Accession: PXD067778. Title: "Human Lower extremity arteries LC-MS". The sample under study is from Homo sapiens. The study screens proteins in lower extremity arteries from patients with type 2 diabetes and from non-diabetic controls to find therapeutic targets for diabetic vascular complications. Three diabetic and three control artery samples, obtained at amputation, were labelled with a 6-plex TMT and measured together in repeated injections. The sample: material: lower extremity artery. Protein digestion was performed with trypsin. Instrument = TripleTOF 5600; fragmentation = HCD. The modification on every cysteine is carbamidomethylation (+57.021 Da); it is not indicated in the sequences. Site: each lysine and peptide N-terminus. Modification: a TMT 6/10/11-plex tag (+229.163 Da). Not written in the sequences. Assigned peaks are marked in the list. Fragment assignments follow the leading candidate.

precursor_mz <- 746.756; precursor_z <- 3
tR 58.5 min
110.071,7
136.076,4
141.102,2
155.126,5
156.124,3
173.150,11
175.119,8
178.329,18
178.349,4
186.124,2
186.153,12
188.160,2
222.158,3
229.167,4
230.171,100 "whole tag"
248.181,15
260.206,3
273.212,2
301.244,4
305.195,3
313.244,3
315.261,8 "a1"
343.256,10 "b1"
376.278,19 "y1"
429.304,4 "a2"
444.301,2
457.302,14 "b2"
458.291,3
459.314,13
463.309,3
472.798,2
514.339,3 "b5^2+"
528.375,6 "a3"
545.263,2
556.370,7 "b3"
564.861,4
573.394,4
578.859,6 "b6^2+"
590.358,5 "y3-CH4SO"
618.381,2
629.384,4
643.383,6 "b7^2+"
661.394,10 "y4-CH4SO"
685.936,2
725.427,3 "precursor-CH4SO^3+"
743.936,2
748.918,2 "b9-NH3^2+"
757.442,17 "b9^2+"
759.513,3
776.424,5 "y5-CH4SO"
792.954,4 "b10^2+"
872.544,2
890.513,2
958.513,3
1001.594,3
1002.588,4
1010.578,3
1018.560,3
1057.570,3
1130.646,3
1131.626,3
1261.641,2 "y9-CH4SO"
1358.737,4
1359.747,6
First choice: LNVKNEELDAM[+15.9949]MK, 0.55; or LNVKNEELDAMM[+15.9949]K, 0.40
Too few site-determining ions to place the modification firmly.
Protein match: Myosin regulatory light chain 11 (MYL11, Q96A32); Location: 60-72; Taxon: Homo sapiens